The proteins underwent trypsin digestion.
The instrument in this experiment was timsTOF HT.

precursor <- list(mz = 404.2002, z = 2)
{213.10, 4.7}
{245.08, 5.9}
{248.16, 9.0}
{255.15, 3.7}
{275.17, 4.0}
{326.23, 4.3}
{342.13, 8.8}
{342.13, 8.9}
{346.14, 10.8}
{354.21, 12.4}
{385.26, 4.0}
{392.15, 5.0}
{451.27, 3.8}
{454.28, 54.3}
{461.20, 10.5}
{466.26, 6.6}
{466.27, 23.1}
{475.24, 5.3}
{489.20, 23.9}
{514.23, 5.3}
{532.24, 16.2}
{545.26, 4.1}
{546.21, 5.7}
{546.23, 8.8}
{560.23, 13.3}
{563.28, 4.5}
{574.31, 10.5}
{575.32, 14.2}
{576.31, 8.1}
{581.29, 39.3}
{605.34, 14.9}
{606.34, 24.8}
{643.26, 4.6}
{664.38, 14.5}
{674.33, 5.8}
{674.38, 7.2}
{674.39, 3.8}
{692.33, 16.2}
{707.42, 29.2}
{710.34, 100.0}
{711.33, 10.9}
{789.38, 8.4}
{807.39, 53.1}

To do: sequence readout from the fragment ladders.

At charge 2+, a precursor m/z of 404.2002 gives a neutral mass of 806.386 Da.

Beginning at water plus a proton (19.018), read the y ions from the C-terminus:
y2 248.16: +229.14 = a gap that fits K + T (order open)
y4 466.27: +218.11 = a gap that fits A + F (order open)
y5 581.29: +115.02 = D
y6 710.34: +129.05 = E
Delta (MH+ - last y): 97.05 = P

b ladder, starting at 1.007 for a proton, read from the N-terminus:
b 342.13: +341.12 = a gap (residues unknown)
b 489.20: +147.07 = F
b 560.23: +71.03 = A
How far from the last b ion to MH+ minus water? 229.15 = a gap that fits K + T (order open)

Combined: PEDFA[229.14 Da]. These steps give only the mass of each gap.

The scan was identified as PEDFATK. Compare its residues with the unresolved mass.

Gap 229.14 -> TK (229.143)
Its calculated mass is 806.381 Da, and the precursor gives 806.386.

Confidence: 0.99
Peaks accounted for:
mz,ion
248.16,y2
342.13,b3
392.15,internal-EDF
461.20,a4
466.27,y4
489.20,b4
532.24,a5
560.23,b5
563.28,y5-H2O
581.29,y5
692.33,y6-H2O
710.34,y6
807.39,p